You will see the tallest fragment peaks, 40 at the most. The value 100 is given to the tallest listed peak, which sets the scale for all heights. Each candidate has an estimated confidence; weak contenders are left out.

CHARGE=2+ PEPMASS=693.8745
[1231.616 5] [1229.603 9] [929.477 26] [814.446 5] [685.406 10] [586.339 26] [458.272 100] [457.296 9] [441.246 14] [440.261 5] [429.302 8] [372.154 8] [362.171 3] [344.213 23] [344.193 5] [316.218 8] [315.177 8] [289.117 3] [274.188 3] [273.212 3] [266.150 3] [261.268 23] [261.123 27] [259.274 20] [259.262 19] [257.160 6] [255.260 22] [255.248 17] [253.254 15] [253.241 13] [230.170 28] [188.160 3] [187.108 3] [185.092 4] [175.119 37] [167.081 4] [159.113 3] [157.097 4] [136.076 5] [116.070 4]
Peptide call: (+229.16)-NIEVEDPSVR [more likely than not]
Assignments:
[1231.616 5] [none] [1229.603 9] [none] [929.477 26] [b6] [814.446 5] [b5] [685.406 10] [b4] [586.339 26] [b3] [458.272 100] [y4] [457.296 9] [b2] [441.246 14] [y4-NH3] [440.261 5] [y4-H2O] [429.302 8] [a2] [372.154 8] [none] [362.171 3] [none] [344.213 23] [b1] [344.193 5] [y3-NH3] [316.218 8] [a1] [315.177 8] [none] [289.117 3] [none] [274.188 3] [y2] [273.212 3] [none] [266.150 3] [none] [261.268 23] [none] [261.123 27] [none] [259.274 20] [none] [259.262 19] [none] [257.160 6] [y2-NH3] [255.260 22] [none] [255.248 17] [none] [253.254 15] [none] [253.241 13] [none] [230.170 28] [cleaved tag] [188.160 3] [none] [187.108 3] [SV internal] [185.092 4] [PS internal] [175.119 37] [y1] [167.081 4] [PS-H2O internal] [159.113 3] [SV-CO internal] [157.097 4] [PS-CO internal] [136.076 5] [none] [116.070 4] [none]

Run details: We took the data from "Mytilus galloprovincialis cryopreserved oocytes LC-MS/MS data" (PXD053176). organism=Mytilus galloprovincialis. Sample conditions: material: oocytes; multiplexed conditions: seawater control, DMSO 1.5 M, ethylene glycol 1.5 M, each cryoprotectant with flash freezing or monitored slow freezing; fraction: 1. The protease here was trypsin. Note that the instrument was LTQ Orbitrap Elite.